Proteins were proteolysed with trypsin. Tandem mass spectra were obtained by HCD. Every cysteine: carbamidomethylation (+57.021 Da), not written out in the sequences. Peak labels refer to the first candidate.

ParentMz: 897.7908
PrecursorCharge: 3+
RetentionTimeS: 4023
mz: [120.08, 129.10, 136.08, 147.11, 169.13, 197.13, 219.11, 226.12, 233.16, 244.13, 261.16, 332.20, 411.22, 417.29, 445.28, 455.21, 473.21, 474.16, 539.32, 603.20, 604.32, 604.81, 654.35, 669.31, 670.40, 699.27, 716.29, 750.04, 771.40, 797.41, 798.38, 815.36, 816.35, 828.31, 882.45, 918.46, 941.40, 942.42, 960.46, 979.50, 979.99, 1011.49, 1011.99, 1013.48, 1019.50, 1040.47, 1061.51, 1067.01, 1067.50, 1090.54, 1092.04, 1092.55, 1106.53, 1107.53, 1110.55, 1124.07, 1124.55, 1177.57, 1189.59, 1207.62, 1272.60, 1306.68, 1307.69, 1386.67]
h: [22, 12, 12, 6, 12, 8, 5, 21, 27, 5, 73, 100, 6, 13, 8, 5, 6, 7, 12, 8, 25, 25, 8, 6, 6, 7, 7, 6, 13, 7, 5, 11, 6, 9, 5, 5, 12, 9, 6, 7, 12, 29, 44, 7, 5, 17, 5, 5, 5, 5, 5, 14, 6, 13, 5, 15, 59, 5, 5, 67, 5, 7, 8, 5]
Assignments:
m/z 147.11: y1
m/z 411.22: y3
m/z 539.32: y4
m/z 654.35: y5
m/z 882.45: y7
m/z 1011.49: y8
m/z 1110.55: y9
m/z 1207.62: y10
m/z 604.32: y10++
m/z 1306.68: y11
m/z 261.16: b2
m/z 332.20: b3
m/z 445.28: b4
m/z 670.40: b6
m/z 1272.60: b11
m/z 129.10: y1-H2O
m/z 1092.55: y9-H2O
m/z 1189.59: y10-H2O
m/z 1067.01: y18-NH3++
m/z 233.16: a2
m/z 417.29: a4
m/z 169.13: internal VP-CO
m/z 197.13: internal VP
m/z 219.11: internal FA
m/z 226.12: internal PQ
m/z 244.13: internal DK
m/z 474.16: internal PNM(+15.99)D
m/z 603.20: internal PNM(+15.99)DE
m/z 669.31: internal PVEEVD
m/z 699.27: internal PQPNM(+15.99)D
m/z 716.29: internal PNM(+15.99)DEL
m/z 120.08: F immonium
m/z 136.08: Y immonium
m/z 604.81: y10++ isotope
m/z 1307.69: y11 isotope
Proposed sequence: LFALPQPNM(+15.99)DELVPVEEVDKYTK
Reliability: 95%
Chemical formula: C122H191N27O39S
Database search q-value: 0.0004